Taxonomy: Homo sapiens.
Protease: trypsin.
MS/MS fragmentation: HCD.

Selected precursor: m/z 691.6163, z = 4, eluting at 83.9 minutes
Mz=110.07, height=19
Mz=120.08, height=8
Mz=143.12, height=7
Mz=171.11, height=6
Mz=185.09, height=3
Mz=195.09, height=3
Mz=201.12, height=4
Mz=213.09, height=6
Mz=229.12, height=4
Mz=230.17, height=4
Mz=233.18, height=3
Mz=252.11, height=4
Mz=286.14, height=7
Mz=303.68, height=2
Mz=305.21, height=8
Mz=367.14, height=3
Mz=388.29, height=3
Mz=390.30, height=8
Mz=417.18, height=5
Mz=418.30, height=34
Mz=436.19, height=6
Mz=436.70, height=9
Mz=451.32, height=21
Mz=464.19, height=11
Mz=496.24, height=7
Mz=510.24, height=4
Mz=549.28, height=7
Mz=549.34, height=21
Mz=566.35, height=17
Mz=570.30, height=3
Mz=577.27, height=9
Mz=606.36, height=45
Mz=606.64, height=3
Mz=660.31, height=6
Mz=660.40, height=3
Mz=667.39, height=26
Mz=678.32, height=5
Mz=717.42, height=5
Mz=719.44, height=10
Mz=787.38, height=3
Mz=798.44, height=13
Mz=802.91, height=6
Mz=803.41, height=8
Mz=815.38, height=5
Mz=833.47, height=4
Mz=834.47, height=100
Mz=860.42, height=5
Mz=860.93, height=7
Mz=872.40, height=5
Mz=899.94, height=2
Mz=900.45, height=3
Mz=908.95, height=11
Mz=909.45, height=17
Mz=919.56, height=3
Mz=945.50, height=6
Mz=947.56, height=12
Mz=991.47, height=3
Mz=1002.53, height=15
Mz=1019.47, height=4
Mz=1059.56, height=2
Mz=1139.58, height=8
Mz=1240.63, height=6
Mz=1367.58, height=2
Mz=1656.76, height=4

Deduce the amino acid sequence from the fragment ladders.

The precursor has m/z 691.6163 and charge 4+, which gives a neutral mass of 2762.436 Da.

y ions read from the C-terminal end; the starting point is water plus a proton (19.018):
y1 451.32: +432.30 = K(+304.21)
y2 566.35: +115.03 = D
y3 667.39: +101.04 = T
y4 798.44: +131.05 = M
y5 945.50: +147.06 = F
y6 1002.53: +57.03 = G
y7 1139.58: +137.05 = H
y8 1240.63: +101.05 = T
How far from the last y ion to MH+? 1522.81 = a gap (residues unknown)

b series read N-terminus first; origin at a proton (1.007):
b1 418.30: +417.29 = L/I with the terminal +304.21
b2 549.34: +131.04 = M
b3 606.36: +57.02 = G
b4 719.44: +113.08 = L/I
b5 834.47: +115.03 = D
b6 947.56: +113.09 = L/I

Joining the ladders at b 947.56 and y 1240.63: 576.26 = a gap (residues unknown)

So far the sequence reads [+304.2071]-LMGLDL[gap 576.26]THGFMTDK[+304.2071], with masses in place of the unread parts. Leu and Ile weigh the same, so both are written L.

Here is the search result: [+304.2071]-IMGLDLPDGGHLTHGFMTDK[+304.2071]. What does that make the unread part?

576.26 Da is PDGGHL, whose residues add up to 576.266.
Its calculated mass is 2762.438 Da, and the precursor gives 2762.436.

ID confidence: very high
Interpreted peaks: 110.07 imm H | 120.08 imm F | 143.12 int GL-CO | 171.11 int GL | 185.09 int PD-CO | 195.09 int GH | 201.12 int LD-CO | 213.09 int PD | 229.12 int LD | 252.11 int GGH | 286.14 int GLD | 305.21 cleaved tag | 367.14 int DGGH | 390.30 a(1) | 417.18 int MGLD | 418.30 b(1) | 451.32 y(1) | 464.19 int PDGGH | 549.34 b(2) | 566.35 y(2) | 570.30 y(7) 2+ | 577.27 int PDGGHL | 606.36 b(3) | 667.39 y(3) | 719.44 b(4) | 798.44 y(4) | 802.91 y(12) 2+ | 803.41 y(12) 2+ isotope | 834.47 b(5) | 860.42 y(13) 2+ | 860.93 y(13) 2+ isotope | 899.94 y(14)-H2O 2+ | 900.45 y(14)-NH3 2+ | 908.95 y(14) 2+ | 909.45 y(14) 2+ isotope | 919.56 a(6) | 945.50 y(5) | 947.56 b(6) | 1002.53 y(6) | 1139.58 y(7) | 1240.63 y(8)